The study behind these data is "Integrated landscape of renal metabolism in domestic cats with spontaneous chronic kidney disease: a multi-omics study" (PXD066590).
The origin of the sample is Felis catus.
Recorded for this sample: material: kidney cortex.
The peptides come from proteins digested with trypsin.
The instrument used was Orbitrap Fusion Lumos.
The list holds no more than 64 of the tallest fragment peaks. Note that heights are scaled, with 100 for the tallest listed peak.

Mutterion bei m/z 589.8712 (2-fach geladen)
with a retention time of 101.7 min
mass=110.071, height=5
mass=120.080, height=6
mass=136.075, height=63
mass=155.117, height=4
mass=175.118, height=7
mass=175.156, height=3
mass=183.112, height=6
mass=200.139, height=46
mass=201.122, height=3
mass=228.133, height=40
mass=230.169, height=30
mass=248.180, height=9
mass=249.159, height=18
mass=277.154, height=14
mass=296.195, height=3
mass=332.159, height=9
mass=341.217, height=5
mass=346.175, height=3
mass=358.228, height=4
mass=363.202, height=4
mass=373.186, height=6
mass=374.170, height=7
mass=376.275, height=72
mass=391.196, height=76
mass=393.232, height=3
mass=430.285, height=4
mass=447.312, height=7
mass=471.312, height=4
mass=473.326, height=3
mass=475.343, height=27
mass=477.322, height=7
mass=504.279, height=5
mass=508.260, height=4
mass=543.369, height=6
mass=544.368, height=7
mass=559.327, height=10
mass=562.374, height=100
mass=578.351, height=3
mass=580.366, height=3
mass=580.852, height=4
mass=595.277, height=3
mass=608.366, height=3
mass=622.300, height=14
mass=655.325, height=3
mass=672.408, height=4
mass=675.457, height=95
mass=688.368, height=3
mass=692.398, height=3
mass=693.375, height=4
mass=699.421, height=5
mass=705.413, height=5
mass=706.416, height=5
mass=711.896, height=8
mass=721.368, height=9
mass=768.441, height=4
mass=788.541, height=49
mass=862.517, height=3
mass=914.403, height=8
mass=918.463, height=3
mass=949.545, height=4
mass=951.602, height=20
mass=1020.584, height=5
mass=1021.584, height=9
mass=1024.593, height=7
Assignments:
ion	m/z
y1 +K[TMT6plex]	376.275
y2 +V	475.343
y3 +S	562.374
y4 +I	675.457
y5 +I	788.541
y6 +Y	951.602
b2 +NL	228.133
b3 +Y	391.196
b4 +I	504.279
y3-H2O	544.368
b3-H2O	373.186
b3-NH3	374.170
a2	200.139
a3	363.202
int IS-H2O	183.112
int IS	201.122
int LY-CO	249.159
int LY	277.154
Imm-Y	136.075
cleaved tag	230.169
First choice: NLYIISVK[TMT6plex]
Assignment confidence: high, 99%
Modifications: a TMT 6/10/11-plex tag on K8
Monoisotopic mass: 1177.7273 Da
Source protein: Large ribosomal subunit protein uL14 (RPL23, A0ABI8AEE6)
Observed mass: 1177.728 Da